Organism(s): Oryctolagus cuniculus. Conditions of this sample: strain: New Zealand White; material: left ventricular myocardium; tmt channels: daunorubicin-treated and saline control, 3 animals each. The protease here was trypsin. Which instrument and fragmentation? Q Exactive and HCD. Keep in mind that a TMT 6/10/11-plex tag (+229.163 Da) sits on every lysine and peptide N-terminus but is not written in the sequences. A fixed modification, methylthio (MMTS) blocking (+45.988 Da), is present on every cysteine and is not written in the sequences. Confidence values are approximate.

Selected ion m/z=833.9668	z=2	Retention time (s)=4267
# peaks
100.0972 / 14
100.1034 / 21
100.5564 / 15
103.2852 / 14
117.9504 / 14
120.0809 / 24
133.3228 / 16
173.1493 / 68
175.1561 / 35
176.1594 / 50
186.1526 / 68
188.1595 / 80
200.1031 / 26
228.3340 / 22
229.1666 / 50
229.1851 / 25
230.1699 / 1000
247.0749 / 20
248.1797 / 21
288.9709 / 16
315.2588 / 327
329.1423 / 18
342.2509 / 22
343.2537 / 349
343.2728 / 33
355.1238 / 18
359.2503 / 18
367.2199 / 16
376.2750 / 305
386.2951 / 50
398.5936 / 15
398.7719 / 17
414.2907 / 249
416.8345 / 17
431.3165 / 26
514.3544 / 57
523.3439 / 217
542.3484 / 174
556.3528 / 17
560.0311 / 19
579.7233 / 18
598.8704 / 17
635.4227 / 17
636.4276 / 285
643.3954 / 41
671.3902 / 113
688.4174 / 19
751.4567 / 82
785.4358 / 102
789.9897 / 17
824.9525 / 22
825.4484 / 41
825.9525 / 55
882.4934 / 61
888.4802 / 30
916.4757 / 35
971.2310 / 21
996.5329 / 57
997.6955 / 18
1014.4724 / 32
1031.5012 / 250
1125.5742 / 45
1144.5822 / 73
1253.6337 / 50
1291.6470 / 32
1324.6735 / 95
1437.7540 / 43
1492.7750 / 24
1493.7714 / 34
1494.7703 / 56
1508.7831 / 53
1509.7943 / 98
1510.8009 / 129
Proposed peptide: LAQENMDLFK
Assignment confidence: very high
Elemental formula: C69[13C]8H125N15[15N]2O21S | Monoisotopic mass: 1665.9166 Da | Error: +1.5 ppm | Share of listed intensity explained: 77% | Cleavages seen: 9 of 9 | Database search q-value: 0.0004 | Species: Oryctolagus cuniculus | Precursor neutral mass: 1665.919 Da | Order not fixed by the main ion series: none
Fragment matches:
ion	m/z
immonium F	120.0809
internal AQ	200.1031
intact tag	230.1699
internal MD	247.0749
a1	315.2588
internal AQE	329.1423
b1	343.2537
y1-NH3	359.2503
y1	376.2750
a2	386.2951
b2	414.2907
a3	514.3544
y2	523.3439
b3	542.3484
y3	636.4276
a4	643.3954
b4	671.3902
y4	751.4567
b5	785.4358
prec-H2O(2+)	824.9525
prec-NH3(2+)	825.4484
prec-NH3(2+) 13C	825.9525
y5	882.4934
a6	888.4802
b6	916.4757
y6	996.5329
b7-NH3	1014.4724
b7	1031.5012
y7	1125.5742
b8	1144.5822
y8	1253.6337
b9	1291.6470
y9	1324.6735